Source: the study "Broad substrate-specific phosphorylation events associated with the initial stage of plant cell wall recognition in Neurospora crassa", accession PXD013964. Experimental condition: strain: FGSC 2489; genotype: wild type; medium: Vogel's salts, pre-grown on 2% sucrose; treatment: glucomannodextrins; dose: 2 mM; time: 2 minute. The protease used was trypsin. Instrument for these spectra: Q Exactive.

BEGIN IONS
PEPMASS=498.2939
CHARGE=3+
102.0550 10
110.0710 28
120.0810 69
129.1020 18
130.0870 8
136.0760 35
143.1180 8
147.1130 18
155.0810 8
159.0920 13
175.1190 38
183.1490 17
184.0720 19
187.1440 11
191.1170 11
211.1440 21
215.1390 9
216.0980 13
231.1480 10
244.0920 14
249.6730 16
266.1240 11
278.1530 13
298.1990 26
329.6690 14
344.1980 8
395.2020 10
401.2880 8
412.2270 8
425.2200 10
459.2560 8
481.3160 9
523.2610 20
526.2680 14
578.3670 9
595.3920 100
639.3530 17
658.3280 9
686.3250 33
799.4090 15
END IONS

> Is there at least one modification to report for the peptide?
Nope.

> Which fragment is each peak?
[(175.1190, "y1 +R"), (401.2880, "y3 +LL"), (249.6730, "y4^2+ +P"), (595.3920, "y5 +P"), (298.1990, "y5^2+"), (395.2020, "b4"), (523.2610, "b5 +Q"), (686.3250, "b6 +Y"), (799.4090, "b7 +L"), (481.3160, "y4-NH3"), (578.3670, "y5-NH3"), (658.3280, "a6"), (183.1490, "int(PL-CO)"), (211.1440, "int(PL)"), (266.1240, "int(HQ)"), (110.0710, "imm H"), (136.0760, "imm Y")]

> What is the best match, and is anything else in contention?
ASVHQYLVPPLLR
How sure: 99%

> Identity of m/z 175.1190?
Ion: y1. m/z: 175.1190. Corresponds to the last residue (R), charge 1+.

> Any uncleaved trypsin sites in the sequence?
None present.

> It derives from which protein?
Dihydroorotate reductase PyrE (NCU06532, Q7S895), residues 97 to 109.

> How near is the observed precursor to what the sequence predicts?
Calc. m/z 498.2927, error +2.5 ppm.